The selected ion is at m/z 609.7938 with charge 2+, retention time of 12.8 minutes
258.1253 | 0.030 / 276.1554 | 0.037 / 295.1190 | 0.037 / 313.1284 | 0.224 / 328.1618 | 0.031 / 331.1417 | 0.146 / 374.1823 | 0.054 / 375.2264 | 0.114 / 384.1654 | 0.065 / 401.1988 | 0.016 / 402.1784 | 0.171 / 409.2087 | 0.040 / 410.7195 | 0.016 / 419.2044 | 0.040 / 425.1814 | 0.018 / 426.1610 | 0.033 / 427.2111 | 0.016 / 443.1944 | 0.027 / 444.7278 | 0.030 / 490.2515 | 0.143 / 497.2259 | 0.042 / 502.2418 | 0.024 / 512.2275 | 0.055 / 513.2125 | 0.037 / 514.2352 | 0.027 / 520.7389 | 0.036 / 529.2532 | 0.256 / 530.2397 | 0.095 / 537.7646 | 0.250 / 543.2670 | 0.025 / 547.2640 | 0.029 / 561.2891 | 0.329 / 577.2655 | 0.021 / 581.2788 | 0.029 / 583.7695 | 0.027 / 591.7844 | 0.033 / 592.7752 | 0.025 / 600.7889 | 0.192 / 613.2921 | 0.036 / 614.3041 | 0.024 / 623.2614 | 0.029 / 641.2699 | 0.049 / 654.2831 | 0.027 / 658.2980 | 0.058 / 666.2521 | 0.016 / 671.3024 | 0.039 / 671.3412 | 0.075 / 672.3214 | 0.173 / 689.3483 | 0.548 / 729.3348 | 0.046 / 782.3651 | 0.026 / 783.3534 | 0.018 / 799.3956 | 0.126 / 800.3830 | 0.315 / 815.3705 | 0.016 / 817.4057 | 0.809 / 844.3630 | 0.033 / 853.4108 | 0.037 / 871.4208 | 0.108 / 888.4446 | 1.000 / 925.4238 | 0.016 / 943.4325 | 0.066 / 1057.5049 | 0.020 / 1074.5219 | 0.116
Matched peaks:
276.1554	y(2) +EK
375.2264	y(3) +V
490.2515	y(4) +D
561.2891	y(5) +A
689.3483	y(6) +Q
817.4057	y(7) +Q
409.2087	y(7)²⁺
888.4446	y(8) +A
444.7278	y(8)²⁺
1074.5219	y(9) +W
537.7646	y(9)²⁺
581.2788	y(10)²⁺ +S
331.1417	b(3) +GSW
402.1784	b(4) +A
530.2397	b(5) +Q
658.2980	b(6) +Q
729.3348	b(7) +A
844.3630	b(8) +D
943.4325	b(9) +V
671.3412	y(6)-H2O
672.3214	y(6)-NH3
799.3956	y(7)-H2O
800.3830	y(7)-NH3
871.4208	y(8)-NH3
1057.5049	y(9)-NH3
529.2532	y(9)-NH3²⁺
313.1284	b(3)-H2O
384.1654	b(4)-H2O
512.2275	b(5)-H2O
513.2125	b(5)-NH3
641.2699	b(6)-NH3
925.4238	b(9)-H2O
374.1823	a(4)
502.2418	a(5)
600.7889	precursor-H2O²⁺
258.1253	internal WA
328.1618	internal AQQ
First choice: GSWAQQADVEK
Chance of being right: 99%
Modified residues: none
Elemental formula: C52H79N15O19
Calculated mass: 1217.5677 Da
Precursor mass error: +4.4 ppm
Matched intensity: 89%
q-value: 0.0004
Precursor neutral mass: 1217.573 Da
Stretches of unproven order: E10-K11

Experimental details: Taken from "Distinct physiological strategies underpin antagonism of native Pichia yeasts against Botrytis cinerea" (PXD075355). Organisms in this study: Pichia kudriavzevii and Pichia kluyveri. Sample conditions: material: cells from culture; treatment: mono-culture. Proteins were digested with trypsin. Instrument: timsTOF Pro.